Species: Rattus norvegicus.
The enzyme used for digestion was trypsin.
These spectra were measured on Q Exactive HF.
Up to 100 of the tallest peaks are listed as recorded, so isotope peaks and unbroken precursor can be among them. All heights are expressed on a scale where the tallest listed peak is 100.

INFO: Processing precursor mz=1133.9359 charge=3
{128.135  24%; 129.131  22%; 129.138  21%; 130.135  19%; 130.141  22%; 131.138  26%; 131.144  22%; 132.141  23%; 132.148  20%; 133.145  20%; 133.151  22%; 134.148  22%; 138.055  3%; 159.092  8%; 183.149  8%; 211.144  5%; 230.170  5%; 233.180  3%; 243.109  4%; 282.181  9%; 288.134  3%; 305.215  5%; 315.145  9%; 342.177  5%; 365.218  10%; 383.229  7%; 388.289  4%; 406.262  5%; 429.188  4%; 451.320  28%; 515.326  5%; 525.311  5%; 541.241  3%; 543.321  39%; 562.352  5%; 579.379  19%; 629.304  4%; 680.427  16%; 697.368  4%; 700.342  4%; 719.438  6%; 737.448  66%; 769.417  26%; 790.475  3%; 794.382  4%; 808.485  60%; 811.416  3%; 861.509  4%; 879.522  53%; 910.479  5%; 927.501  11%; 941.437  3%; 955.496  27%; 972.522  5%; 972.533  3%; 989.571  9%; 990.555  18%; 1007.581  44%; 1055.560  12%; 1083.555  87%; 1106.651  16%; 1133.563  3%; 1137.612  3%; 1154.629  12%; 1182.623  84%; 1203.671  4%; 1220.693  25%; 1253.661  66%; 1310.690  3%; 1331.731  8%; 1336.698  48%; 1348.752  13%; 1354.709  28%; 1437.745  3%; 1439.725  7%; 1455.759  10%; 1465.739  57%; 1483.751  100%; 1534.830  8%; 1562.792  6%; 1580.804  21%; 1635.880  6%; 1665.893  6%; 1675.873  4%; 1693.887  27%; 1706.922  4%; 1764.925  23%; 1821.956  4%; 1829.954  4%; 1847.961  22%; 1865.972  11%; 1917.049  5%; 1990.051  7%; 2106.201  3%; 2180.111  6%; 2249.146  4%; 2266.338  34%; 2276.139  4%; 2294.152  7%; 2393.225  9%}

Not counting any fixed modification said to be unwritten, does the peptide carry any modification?
Yep: a TMTpro tag on the N-terminus and a TMTpro tag on K25.

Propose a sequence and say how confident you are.
1. (tmtpro)-THPEWQVATEPIATWQNVQAAGTQK(tmtpro): 99%

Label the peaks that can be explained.
reporter ion (128.135); reporter ion (129.131); reporter ion (129.138); reporter ion (130.135); reporter ion (130.141); reporter ion (131.138); reporter ion (131.144); reporter ion (132.141); reporter ion (132.148); reporter ion (133.145); reporter ion (133.151); reporter ion (134.148); Imm-W (159.092); internal PI-CO (183.149); internal PI (211.144); internal QN (243.109); internal PIA (282.181); internal TW (288.134); intact tag (305.215); internal WQ (315.145); internal QNV (342.177); internal PIAT (383.229); b1 (406.262); internal WQN (429.188); y1 (451.320); a2 (515.326); b2-H2O (525.311); internal PEWQ (541.241); b2 (543.321); y2-NH3 (562.352); y2 (579.379); y3 (680.427); internal PIATWQ (697.368); y4-H2O (719.438); y4 (737.448); b4 (769.417); y5-H2O (790.475); y5 (808.485); y6-H2O (861.509); y6 (879.522); a5 (927.501); b5 (955.496); y7-H2O (989.571); y7-NH3 (990.555); y7 (1007.581); a6 (1055.560); b6 (1083.555); y8 (1106.651); a7 (1154.629); b7 (1182.623); y9-NH3 (1203.671); y9 (1220.693); b8 (1253.661); y10-NH3 (1331.731); b9-H2O (1336.698); y10 (1348.752); b9 (1354.709); a10 (1455.759); b10-H2O (1465.739); b10 (1483.751); y11 (1534.830); b11-H2O (1562.792); b11 (1580.804); y12 (1635.880); a12 (1665.893); b12-H2O (1675.873); b12 (1693.887); y13 (1706.922); b13 (1764.925); b14-H2O (1847.961); b14 (1865.972); y15 (1917.049); b16 (2180.111); b17-H2O (2276.139); b17 (2294.152); b18 (2393.225)

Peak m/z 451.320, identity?
The ion observed at m/z 451.320 is y1. It represents the last residue (K), charge 1+.

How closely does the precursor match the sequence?
The m/z should be 1133.9362 in theory, so the error is -0.3 ppm.